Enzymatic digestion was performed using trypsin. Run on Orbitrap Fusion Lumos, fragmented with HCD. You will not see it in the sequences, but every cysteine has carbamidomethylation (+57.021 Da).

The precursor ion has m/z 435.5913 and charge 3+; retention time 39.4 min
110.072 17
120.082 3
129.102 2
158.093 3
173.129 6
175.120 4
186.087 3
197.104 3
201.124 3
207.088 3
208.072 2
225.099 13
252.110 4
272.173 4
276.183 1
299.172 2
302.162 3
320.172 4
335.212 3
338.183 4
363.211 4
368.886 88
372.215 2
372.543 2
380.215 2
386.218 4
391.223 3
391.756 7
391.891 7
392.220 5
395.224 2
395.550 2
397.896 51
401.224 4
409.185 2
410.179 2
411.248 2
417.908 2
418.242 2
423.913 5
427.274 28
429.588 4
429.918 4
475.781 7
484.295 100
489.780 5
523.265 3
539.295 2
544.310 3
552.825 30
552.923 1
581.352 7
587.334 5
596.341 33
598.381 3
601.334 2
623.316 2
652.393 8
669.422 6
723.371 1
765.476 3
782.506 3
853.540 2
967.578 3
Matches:
1) LSHNALAGLRPR 0.99
PTMs: none; Chemical formula: C56H97N21O15; Calculated monoisotopic mass: 1303.7473 Da; Mass error: +3.6 ppm; Matched intensity: 87%; Backbone bonds with an ion: 9 of 11; Precursor neutral mass: 1303.752 Da; Residues the ladder does not order: G8-R10
Labelled peaks: 484.30: y9^2, 368.89: y10^3, 397.90: y11^3, 596.34: y11^2, 552.83: y10^2, 427.27: y8^2, 110.07: H immonium, 225.10: int. SH, 652.39: y6-NH3, 581.35: y5-NH3, 391.76: y7^2, 475.78: y9-NH3^2, 173.13: a2, 669.42: y6, 587.33: y11-H2O^2, 252.11: int. HN, 429.92: prec-NH3^3, 175.12: y1, 272.17: y2, 320.17: b3-H2O, 429.59: prec-H2O^3, 338.18: b3, 207.09: int. SH-H2O, 544.31: y10-NH3^2, 201.12: b2, 186.09: int. NA, 158.09: y1-NH3, 197.10: int. SH-CO, 598.38: y5, 967.58: y9, 782.51: y7, 335.21: y6^2, 765.48: y7-NH3, 523.27: b5, 299.17: int. NAL, 411.25: y3-NH3, 853.54: y8, 410.18: int. SHNA